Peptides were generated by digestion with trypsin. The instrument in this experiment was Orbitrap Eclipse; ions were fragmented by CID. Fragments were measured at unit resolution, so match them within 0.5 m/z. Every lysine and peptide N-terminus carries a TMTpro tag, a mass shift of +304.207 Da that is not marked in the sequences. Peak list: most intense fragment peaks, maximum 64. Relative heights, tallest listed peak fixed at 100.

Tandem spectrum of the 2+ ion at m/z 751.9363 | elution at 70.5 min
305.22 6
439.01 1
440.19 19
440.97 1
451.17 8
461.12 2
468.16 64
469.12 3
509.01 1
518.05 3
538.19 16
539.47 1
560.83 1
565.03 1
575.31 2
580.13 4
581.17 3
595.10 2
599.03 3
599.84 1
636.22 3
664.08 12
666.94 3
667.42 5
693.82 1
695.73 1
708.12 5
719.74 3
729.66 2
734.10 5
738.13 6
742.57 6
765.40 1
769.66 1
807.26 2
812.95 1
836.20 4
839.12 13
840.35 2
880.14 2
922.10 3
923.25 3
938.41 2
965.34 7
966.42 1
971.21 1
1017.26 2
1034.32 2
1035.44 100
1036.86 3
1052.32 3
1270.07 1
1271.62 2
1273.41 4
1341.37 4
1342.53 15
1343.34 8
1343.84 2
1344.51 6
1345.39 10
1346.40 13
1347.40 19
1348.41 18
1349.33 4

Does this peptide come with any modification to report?
No, none to report.

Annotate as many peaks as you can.
y1+ +K 451.17
y2+ +S 538.19
y3+ +E 667.42
y4+ +A 738.13
y5+ +T 839.12
y6+ +V 938.41
y7+ +P 1035.44
b1+ +Y 468.16
b3+ +PV 664.08
b5+ +TA 836.20
b6+ +E 965.34
b7+ +S 1052.32
a1+ 440.19
a3+ 636.22
b1+ iso1 469.12
b6+ iso1 966.42

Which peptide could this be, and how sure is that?
YPVTAESK (confidence 0.99)

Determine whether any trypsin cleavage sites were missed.
None.

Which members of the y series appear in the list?
y1, y2, y3, y4, y5, y6 and y7.